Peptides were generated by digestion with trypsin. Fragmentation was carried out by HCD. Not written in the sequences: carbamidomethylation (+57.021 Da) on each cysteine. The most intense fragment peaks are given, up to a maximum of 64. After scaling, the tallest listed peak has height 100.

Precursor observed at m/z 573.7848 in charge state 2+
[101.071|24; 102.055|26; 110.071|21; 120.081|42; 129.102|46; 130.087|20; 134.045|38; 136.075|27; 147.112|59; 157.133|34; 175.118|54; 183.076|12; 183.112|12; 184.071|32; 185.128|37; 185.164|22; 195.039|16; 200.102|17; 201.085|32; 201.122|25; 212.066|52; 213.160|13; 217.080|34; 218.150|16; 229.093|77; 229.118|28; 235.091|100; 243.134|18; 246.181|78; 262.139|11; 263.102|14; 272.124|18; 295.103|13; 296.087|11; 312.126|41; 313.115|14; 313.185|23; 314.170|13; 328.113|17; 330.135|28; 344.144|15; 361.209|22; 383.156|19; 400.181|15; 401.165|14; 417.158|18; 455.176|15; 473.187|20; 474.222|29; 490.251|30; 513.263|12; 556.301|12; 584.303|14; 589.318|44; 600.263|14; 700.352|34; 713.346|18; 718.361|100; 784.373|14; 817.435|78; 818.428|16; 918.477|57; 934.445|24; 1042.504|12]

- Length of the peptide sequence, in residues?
  It contains 10 residues.

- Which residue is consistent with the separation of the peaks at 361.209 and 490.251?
  Gap 129.042: glutamate (E), residue mass 129.043.

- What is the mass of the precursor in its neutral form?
  The value is 1145.555 Da, the product of (m/z − 1.00728) and 2.

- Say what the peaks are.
  147.11 -> y1, 246.18 -> y2, 361.21 -> y3, 490.25 -> y4, 589.32 -> y5, 718.36 -> y6, 817.44 -> y7, 918.48 -> y8, 229.09 -> b2, 129.10 -> y1-H2O, 130.09 -> y1-NH3, 700.35 -> y6-H2O, 212.07 -> b2-NH3, 313.12 -> b3-NH3, 344.14 -> internal VED, 473.19 -> internal EVED, 102.06 -> imm(E)

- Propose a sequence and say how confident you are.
  NNTVEVEDVK
ID confidence: 99%
Next best: none

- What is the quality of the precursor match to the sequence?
  The deviation from the calculated m/z of 573.7855 is -1.2 ppm.

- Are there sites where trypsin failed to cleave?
  Missed sites: 0.